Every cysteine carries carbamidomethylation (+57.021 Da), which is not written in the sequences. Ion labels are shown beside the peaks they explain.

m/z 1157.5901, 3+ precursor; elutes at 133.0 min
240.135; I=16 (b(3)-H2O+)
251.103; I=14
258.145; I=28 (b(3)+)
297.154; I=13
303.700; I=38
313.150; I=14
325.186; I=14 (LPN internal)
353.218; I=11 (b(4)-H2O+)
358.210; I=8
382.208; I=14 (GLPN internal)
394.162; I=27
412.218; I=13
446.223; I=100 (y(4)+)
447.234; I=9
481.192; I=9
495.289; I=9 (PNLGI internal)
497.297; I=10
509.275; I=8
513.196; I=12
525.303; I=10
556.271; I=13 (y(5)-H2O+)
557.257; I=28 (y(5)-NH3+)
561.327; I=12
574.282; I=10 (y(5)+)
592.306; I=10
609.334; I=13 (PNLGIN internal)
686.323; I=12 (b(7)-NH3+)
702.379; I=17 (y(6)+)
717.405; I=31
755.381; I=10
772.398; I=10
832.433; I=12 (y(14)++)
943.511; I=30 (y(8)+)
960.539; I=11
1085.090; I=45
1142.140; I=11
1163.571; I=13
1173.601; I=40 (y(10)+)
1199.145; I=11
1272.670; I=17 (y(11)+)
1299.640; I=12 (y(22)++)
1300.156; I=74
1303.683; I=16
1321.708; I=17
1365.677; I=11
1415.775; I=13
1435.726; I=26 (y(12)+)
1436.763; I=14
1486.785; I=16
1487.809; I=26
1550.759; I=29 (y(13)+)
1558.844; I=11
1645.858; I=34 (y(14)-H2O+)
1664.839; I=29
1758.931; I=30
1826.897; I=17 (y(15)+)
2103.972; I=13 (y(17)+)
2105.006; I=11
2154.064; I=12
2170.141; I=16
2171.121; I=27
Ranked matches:
- LGSINSMGLPNLGINYYLDYVTELQKQPDSK [strong]
Formula: C155H244N38O50S
Theoretical neutral mass: 3469.7439 Da
Bond coverage: 13 of 30
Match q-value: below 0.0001
Protein match: Dihydroorotate dehydrogenase (pyrD, Q8DVA1)
Protein positions: 65-95
Organism: Streptococcus mutans

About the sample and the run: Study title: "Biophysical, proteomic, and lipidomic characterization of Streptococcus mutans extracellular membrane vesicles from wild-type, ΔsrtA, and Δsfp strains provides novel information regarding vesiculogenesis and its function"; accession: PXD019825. The sample was sourced from Streptococcus mutans serotype C. Conditions of this sample: material: cytoplasmic membrane; medium: Terleckyj defined medium; genotype: sfp deletion. Proteins were subjected to digestion with trypsin. MS used: Q Exactive HF.